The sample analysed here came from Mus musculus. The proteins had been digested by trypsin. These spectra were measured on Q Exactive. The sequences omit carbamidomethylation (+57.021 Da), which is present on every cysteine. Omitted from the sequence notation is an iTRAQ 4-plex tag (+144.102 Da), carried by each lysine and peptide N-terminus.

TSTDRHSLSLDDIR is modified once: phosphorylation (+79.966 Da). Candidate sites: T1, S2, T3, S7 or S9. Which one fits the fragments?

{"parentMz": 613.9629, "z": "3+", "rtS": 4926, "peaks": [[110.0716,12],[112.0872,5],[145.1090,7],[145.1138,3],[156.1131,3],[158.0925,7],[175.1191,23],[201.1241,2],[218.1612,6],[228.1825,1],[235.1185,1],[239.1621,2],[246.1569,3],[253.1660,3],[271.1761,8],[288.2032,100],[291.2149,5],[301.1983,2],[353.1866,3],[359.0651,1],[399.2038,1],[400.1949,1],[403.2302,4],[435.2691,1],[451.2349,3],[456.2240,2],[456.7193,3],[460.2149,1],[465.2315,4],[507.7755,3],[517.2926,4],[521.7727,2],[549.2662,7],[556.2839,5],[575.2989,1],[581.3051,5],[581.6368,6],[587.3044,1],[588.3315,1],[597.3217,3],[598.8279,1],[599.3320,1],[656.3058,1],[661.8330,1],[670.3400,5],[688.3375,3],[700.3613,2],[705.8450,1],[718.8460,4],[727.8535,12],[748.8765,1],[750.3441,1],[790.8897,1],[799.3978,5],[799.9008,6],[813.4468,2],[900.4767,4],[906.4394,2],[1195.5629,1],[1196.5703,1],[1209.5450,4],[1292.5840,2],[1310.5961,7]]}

Site = S9; peptide = TSTDRHSLS(ph)LDDIR. Localization to S9 is in line with b7++ at 465.2315 and b8++ at 521.7727; localization to S7 is not. b5++ at 353.1866, b7++ at 465.2315 and b4+ at 549.2662 can be matched with the modification on S9, but not with it on T3. Checked against b5++ at 353.1866, b7++ at 465.2315 and b4+ at 549.2662: S9 fits, no fit for S2.

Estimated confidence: secure, 99%
What each peak is: 110.0716 = H immonium, 112.0872 = R-NH3 immonium, 145.1090 = cleaved tag, 158.0925 = y1-NH3+, 175.1191 = y1+, 201.1241 = internal-SL, 218.1612 = a1+, 246.1569 = b1+, 271.1761 = y2-NH3+, 288.2032 = y2+, 353.1866 = b5++, 403.2302 = y3+, 456.7193 = b7-NH3++, 460.2149 = internal-STDR, 465.2315 = b7++, 521.7727 = b8++, 549.2662 = b4+, 556.2839 = b9-H3PO4++, 581.3051 = precursor-H3PO4+++, 581.6368 = precursor-H3PO4+++ isotope, 597.3217 = y10-H3PO4++, 670.3400 = b11-H3PO4++, 688.3375 = b5-NH3+, 700.3613 = y6-H3PO4+, 727.8535 = b12-H3PO4++, 748.8765 = y13-H3PO4++, 813.4468 = y7-H3PO4+, 900.4767 = y8-H3PO4+, 1209.5450 = b9+